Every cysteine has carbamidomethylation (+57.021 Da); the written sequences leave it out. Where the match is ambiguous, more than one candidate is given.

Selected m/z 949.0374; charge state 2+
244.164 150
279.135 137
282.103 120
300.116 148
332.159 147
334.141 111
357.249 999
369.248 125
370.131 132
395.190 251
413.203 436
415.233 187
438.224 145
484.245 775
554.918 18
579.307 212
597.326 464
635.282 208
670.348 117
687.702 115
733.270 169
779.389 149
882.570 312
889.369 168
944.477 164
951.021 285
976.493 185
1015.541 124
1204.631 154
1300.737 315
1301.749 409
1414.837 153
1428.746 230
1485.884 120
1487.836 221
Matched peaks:
244.16 → y2
282.10 → b2-H2O
300.12 → b2
334.14 → int(FAD)
357.25 → y3
369.25 → int(LAIA)
395.19 → b3-H2O
413.20 → b3
484.25 → b4
579.31 → b5-H2O
597.33 → b5
779.39 → b7-H2O
882.57 → y8
944.48 → b8
1300.74 → y12
1301.75 → y12 iso1
Peptide call: [+42.0106]-EQLAIAEFADALLIIPK [90%]
Mods: acetylation on the N-terminus; Matched intensity: 63%; Residues whose order the peaks leave open: E1-Q2, A6-F8, D10-I14, P16-K17

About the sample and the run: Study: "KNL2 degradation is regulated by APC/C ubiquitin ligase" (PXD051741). Organism: Arabidopsis thaliana. Conditions of this sample: extract: IgG bead affinity purification, in-gel tryptic digest. Digestion of the proteins employed trypsin. Instrument: maXis.